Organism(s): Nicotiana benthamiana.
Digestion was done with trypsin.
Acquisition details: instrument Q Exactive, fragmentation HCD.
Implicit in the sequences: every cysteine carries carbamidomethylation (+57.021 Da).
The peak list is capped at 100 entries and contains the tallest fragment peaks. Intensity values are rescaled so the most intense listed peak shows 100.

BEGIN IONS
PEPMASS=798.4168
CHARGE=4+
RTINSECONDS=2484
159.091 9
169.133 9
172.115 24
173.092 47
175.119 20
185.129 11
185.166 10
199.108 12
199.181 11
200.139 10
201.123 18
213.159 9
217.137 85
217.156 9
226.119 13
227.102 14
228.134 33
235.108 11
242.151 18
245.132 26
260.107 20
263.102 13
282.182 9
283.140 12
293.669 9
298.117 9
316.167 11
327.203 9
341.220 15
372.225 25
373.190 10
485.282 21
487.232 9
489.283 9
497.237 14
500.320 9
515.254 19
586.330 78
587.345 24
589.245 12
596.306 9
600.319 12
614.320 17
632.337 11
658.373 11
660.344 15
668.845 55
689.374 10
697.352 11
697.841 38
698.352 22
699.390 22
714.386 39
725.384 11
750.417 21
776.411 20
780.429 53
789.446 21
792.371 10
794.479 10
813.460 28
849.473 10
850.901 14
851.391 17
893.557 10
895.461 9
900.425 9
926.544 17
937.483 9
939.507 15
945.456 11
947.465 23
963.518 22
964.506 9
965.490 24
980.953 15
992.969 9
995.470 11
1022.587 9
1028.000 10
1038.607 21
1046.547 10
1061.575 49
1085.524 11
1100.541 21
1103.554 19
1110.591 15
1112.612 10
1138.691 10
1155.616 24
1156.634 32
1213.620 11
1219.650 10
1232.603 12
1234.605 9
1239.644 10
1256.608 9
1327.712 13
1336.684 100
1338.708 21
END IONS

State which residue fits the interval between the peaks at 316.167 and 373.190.
Delta = 57.023; match: glycine (G) (residue mass 57.021).

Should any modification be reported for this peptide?
No, none.

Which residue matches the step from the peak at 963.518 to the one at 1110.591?
Peak-to-peak difference 147.073; matches phenylalanine (F), residue mass 147.068.

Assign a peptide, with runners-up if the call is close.
MLAGLLKPDVVEGSDTDIPEFNVSYKPQK, 99%

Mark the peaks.
y11 (1336.684), a2 (217.137), y11 2+ (668.845), b2 (245.132), y3 (372.225), y8 (963.518), b10 (1038.607), y6 (750.417), y4-NH3 2+ (242.151), y11-NH3 2+ (660.344), y9 (1110.591), y22 2+ (1232.603), y12 2+ (725.384), b3 (316.167), b4 (373.190), y10 (1239.644), y7 (849.473), y4 (500.320)

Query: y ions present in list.
y3, y4, y6, y7, y8, y9, y10, y11, y12 and y22.

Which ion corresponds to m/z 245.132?
m/z 245.132 represents b2, namely the first 2 residues (ML), charge 1+.

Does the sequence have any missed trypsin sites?
No site was missed.